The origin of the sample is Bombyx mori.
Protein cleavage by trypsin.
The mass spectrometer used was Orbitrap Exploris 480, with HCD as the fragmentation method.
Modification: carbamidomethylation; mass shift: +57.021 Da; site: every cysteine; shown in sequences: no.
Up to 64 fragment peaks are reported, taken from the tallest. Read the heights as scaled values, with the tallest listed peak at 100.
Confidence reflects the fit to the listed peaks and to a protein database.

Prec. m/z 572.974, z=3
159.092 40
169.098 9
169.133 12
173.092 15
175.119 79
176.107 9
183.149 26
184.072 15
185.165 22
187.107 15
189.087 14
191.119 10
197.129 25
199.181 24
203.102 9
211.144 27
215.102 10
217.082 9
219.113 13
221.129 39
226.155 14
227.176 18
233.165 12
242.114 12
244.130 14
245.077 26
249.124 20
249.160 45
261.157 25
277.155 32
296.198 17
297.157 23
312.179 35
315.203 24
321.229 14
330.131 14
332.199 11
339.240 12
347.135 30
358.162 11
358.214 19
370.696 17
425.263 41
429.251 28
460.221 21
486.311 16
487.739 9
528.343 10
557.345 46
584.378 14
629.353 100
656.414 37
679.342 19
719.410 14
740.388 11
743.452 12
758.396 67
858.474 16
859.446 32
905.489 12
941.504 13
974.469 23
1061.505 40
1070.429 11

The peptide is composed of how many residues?
It contains 15 residues.

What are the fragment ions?
169.10: VS-H2O internal; 175.12: y(1); 183.15: PL-CO internal; 187.11: VS internal; 189.09: N[+0.9840]T-CO internal; 191.12: FA-CO internal; 211.14: PL internal; 217.08: N[+0.9840]T internal; 219.11: FA internal; 226.16: b(2); 312.18: y(2); 321.23: b(3)-H2O; 332.20: LFA internal; 339.24: b(3); 358.21: PLF internal; 370.70: y(6)-H2O++; 425.26: y(3); 429.25: PLFA internal; 486.31: b(4); 487.74: y(8)++; 557.35: b(5); 629.35: y(5); 656.41: b(6); 740.39: y(6)-H2O; 743.45: b(7); 758.40: y(6); 858.47: b(8); 859.45: y(7); 941.50: b(9)-H2O; 974.47: y(8); 1061.51: y(9)

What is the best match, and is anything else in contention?
KPLFAVSN[+0.9840]TEGFLHR
Match probability: 0.99